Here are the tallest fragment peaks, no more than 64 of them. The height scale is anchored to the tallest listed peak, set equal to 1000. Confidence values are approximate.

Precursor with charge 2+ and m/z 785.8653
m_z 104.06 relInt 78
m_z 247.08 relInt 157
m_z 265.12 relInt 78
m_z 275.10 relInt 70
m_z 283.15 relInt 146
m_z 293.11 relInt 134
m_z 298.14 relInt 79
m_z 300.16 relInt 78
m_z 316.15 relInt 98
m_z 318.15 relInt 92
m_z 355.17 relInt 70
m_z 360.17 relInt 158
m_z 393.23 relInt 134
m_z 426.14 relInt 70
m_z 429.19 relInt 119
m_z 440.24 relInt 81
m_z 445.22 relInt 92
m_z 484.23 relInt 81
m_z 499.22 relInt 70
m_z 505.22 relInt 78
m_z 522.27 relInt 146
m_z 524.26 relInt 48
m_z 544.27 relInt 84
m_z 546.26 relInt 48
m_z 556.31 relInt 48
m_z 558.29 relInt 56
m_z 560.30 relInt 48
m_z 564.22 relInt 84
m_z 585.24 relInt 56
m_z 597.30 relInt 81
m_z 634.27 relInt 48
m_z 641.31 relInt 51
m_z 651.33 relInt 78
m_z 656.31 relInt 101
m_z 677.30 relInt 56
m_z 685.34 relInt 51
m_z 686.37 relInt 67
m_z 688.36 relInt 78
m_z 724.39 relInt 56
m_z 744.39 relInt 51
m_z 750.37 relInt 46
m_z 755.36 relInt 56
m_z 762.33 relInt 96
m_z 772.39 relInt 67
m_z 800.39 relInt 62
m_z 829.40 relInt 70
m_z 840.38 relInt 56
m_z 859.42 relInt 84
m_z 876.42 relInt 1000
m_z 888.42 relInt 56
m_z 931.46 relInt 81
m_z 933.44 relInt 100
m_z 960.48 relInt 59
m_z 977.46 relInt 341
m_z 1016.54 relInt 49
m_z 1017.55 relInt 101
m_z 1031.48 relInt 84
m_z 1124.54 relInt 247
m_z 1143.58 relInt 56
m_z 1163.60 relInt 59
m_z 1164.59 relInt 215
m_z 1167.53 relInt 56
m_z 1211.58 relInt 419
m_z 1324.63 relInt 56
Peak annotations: y3 (393.23), y4 (522.27), y7 (876.42), y8 (977.46), y9 (1124.54), y10 (1211.58), y11 (1324.63), b3 (360.17), y6-NH3 (762.33), b6-H2O (677.30), internal DLS (316.15)
First choice: MDLSFTPQEEAFR (prob. 99%)
Chemical formula: C69H103N17O23S; Calculated mass: 1569.7133 Da; Error: +1.7 ppm; Intensity explained: 40%; Precursor neutral mass: 1569.716 Da

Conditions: Sample details: organism: marine sediment microbial community; material: marine sediment proteome. Peptides were produced with trypsin as the protease. Analysis was carried out on TripleTOF 5600.